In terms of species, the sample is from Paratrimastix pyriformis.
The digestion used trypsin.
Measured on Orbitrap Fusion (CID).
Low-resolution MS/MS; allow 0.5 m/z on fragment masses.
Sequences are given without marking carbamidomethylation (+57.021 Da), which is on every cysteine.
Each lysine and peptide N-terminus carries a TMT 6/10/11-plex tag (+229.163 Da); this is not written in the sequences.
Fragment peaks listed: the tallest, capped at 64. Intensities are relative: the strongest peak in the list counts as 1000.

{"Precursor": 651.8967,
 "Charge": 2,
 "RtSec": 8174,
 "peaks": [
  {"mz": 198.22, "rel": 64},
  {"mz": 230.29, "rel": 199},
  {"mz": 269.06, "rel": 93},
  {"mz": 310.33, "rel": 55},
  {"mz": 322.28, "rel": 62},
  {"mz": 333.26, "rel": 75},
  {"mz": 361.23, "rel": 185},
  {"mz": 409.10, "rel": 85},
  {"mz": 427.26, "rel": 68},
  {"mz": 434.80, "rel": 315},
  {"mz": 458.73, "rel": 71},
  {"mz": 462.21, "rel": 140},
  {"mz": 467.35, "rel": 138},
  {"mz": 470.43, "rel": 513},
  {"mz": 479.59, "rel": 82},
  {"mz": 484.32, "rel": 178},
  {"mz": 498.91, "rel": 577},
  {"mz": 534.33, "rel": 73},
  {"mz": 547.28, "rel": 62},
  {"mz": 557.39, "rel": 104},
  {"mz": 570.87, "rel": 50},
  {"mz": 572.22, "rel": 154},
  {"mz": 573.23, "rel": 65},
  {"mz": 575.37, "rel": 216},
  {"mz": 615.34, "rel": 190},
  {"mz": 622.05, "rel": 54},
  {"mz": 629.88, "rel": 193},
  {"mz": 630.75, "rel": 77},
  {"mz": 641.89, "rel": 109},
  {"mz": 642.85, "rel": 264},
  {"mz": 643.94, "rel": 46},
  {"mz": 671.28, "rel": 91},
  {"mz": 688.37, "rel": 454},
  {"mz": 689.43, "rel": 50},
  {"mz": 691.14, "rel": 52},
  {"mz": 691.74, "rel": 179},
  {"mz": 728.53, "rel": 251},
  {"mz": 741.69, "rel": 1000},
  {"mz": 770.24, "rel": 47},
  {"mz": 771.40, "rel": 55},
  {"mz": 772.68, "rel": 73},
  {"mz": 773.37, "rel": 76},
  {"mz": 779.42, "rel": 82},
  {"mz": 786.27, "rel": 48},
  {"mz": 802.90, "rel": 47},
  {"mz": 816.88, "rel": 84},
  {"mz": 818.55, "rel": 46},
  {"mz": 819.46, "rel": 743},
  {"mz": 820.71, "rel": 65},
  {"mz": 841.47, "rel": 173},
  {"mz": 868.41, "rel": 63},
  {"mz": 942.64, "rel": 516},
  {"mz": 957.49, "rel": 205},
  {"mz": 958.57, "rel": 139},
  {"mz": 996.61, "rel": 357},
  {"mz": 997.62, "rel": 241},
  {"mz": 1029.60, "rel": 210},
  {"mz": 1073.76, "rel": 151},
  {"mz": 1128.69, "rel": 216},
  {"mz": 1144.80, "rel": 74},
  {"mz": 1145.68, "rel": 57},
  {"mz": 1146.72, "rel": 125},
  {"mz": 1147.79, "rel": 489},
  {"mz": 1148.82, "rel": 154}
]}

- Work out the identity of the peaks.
  a_1 = 333.26, b_1 = 361.23, b_2 = 462.21, y_4-NH3 = 467.35, y_4 = 484.32, a_3 = 547.28, b_3-H2O = 557.39, b_3 = 575.37, y_5 = 615.34, p-H2O++ = 642.85, b_4 = 688.37, b_4 isotope = 689.43, y_6 = 728.53, b_5 = 819.46, y_7 = 841.47, y_8 = 942.64, b_7 = 1029.60, b_8 = 1128.69

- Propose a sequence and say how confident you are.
  MTLLMPLVR 0.99

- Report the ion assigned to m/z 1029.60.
  m/z 1029.60 is labelled b_7, which refers to the first 7 residues (MTLLMPL), charge 1+.

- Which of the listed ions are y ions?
  y4, y5, y6, y7 and y8.

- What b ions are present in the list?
  b1, b2, b3, b4, b5, b7 and b8.

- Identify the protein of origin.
  Proteasome activator subunit 4 (PAPYR_5487, A0ABQ8UJY1), residues 1414 to 1422.